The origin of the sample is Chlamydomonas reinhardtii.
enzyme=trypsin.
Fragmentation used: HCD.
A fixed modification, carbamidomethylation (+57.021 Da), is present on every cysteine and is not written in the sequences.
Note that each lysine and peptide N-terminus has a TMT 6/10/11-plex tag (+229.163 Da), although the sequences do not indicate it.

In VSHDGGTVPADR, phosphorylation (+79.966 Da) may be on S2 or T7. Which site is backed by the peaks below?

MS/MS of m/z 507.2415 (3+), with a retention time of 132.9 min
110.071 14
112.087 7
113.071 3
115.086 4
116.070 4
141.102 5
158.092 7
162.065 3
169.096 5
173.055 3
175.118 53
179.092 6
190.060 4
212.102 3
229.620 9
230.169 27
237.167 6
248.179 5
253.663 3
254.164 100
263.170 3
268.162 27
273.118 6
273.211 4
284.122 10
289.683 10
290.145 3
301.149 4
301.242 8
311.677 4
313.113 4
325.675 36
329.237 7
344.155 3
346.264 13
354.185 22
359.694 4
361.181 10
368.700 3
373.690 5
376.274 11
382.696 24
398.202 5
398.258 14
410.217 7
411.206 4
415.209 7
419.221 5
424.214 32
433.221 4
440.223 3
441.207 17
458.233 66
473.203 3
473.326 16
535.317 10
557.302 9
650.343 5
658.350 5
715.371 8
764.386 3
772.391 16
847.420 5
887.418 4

With the modification on S2 there is a fit to y(6) at 658.350, y(7) at 715.371 and y(8) at 772.391; with it on T7 there is not. Answer: S2 (VS(ph)HDGGTVPADR).

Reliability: 0.99
Peak annotations: imm(H) (110.071), imm(R-17) (112.087), internal PA-28 (141.102), y(1)-17 (158.092), internal PA (169.096), internal DG (173.055), y(1) (175.118), y(4)^2 (229.620), cleaved tag (230.169), b(3)-98^2 (268.162), y(2)-17 (273.118), internal PAD (284.122), y(2) (290.145), a(1) (301.242), b(4)-98^2 (325.675), b(1) (329.237), y(3)-17 (344.155), b(5)-98^2 (354.185), y(3) (361.181), b(6)-98^2 (382.696), b(2)-98 (398.258), b(7)-98^2 (433.221), y(4)-18 (440.223), y(4)-17 (441.207), y(4) (458.233), b(7)-18^2 (473.203), b(3)-98 (535.317), y(5) (557.302), b(4)-98 (650.343), y(6) (658.350), y(7) (715.371), b(6)-98 (764.386), y(8) (772.391), y(9) (887.418)